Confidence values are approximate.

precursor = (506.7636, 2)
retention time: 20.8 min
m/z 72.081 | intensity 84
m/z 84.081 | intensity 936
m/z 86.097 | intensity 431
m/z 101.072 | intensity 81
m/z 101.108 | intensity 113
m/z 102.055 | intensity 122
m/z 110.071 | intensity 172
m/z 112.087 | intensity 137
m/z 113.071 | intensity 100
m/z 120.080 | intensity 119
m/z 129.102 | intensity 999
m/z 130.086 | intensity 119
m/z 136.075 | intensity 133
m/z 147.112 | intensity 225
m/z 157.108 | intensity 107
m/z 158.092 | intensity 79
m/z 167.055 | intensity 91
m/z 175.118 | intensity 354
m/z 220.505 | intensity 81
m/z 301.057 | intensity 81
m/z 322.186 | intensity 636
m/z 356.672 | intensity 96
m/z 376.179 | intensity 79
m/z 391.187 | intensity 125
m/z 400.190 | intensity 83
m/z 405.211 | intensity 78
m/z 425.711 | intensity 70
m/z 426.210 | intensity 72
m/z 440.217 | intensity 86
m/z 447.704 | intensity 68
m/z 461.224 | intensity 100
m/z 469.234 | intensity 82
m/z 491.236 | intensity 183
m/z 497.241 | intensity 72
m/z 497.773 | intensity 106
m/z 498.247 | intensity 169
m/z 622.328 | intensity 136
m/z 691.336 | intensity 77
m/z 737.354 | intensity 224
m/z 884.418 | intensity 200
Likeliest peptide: KFDGKDFR (confident)
Modifications: none
Monoisotopic mass: 1011.5138 Da
From protein: Exosome RNA helicase MTR4 (MTREX, P42285)
Position in protein: 503-510
Taxon: Homo sapiens
Order not shown by the fragments: G4-D6
Peak identities:
ion	m/z
Imm-K-NH3	84.081
a1	101.108
Imm-R-NH3	112.087
Imm-F	120.080
y1-H2O	157.108
y1-NH3	158.092
y1	175.118
y2	322.186
p-NH3^2+	498.247
y5	622.328
b6	691.336
y6	737.354
y7	884.418

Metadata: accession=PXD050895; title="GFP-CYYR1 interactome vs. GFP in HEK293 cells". The sample comes from Homo sapiens. Sample details: strain: HEK293; material: cell lysate; extract: GFP-Trap affinity pull-down. Proteins were cut into peptides with trypsin. MS/MS on Q Exactive HF-X, fragmentation by HCD.